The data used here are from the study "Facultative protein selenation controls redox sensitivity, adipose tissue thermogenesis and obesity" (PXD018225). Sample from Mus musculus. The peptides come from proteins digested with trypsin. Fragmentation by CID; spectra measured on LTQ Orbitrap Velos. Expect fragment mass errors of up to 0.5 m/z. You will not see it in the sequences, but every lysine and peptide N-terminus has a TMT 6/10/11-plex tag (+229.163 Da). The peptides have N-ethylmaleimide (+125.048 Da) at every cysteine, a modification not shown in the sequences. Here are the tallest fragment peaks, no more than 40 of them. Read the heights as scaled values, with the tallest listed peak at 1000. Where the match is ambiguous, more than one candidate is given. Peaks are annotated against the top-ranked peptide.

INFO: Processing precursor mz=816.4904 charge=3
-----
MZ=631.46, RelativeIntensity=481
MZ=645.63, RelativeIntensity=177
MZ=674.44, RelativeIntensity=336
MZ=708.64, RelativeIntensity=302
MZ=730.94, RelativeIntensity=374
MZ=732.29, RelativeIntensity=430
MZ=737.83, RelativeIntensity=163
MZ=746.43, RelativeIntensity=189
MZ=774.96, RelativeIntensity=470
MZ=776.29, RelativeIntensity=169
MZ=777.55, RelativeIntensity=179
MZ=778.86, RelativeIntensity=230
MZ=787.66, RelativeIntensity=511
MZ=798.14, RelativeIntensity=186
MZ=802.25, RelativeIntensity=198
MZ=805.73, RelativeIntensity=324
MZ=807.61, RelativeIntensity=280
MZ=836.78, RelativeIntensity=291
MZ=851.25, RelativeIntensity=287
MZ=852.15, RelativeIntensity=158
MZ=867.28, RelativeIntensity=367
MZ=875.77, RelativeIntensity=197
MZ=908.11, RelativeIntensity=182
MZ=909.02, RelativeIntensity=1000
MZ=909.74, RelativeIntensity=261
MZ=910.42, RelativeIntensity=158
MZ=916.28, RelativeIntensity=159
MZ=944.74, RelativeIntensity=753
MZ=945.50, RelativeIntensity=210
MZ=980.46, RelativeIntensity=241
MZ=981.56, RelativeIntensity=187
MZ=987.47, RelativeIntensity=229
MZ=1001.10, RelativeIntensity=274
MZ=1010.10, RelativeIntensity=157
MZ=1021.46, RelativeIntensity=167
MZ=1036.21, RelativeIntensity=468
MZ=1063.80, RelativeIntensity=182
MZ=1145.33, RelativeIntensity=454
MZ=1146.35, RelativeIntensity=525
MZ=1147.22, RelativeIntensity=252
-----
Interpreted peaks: 631.46 y4, 746.43 y5 +D, 987.47 y7 +LQ, 851.25 y11^2+, 1036.21 y14^2+ +LQE, 674.44 b7^2+, 730.94 b8^2+ +L, 787.66 b9^2+ +L, 909.02 b11^2+ +QD, 944.74 b12^2+ +A, 1001.10 b13^2+ +L
Top hit: FLQENKELLQDALAK
Match probability: 99%
Modifications: only the fixed ones
Chemical formula: C103[13C]12H190N23[15N]3O31
Monoisotopic mass: 2446.4404 Da
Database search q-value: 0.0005
From protein: Aldehyde dehydrogenase family 3 member B2 (Aldh3b2, E9Q3E1)
Residues: 49-63